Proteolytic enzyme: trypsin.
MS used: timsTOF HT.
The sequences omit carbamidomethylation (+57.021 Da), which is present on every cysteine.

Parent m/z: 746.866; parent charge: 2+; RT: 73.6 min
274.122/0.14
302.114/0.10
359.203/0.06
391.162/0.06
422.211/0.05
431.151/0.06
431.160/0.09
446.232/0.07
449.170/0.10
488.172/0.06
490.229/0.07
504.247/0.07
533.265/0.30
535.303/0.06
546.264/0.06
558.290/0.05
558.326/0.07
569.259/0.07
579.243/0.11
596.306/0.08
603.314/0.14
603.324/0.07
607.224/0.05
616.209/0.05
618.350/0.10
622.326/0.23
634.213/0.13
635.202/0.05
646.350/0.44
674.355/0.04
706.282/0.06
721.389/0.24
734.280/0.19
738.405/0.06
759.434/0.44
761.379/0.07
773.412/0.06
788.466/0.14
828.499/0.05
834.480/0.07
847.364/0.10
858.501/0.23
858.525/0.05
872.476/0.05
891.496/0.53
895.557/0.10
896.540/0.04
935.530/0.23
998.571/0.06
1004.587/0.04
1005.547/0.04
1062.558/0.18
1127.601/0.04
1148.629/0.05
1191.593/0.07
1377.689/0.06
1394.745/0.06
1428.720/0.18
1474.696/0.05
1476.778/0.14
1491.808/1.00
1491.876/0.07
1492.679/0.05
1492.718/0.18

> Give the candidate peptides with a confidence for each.
DWEGM(+15.99)VLLSSSPR
ID confidence: confident, 99%

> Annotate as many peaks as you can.
274.122 is a2, 302.114 is b2, 359.203 is y3, 431.160 is b3, 446.232 is y4, 488.172 is b4, 533.265 is y5, 596.306 is y11++, 635.202 is b5, 646.350 is y6, 706.282 is a6, 734.280 is b6, 759.434 is y7, 847.364 is b7, 858.501 is y8, 1005.547 is y9, 1062.558 is y10, 1127.601 is y11-CH4SO, 1191.593 is y11, 1377.689 is y12

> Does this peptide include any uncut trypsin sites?
It has none.

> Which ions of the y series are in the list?
y3, y4, y5, y6, y7, y8, y9, y10, y11 and y12.

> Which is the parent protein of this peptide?
Uncharacterized protein (A0A6M4B741, Pseudomonas phage), residues 189 to 201.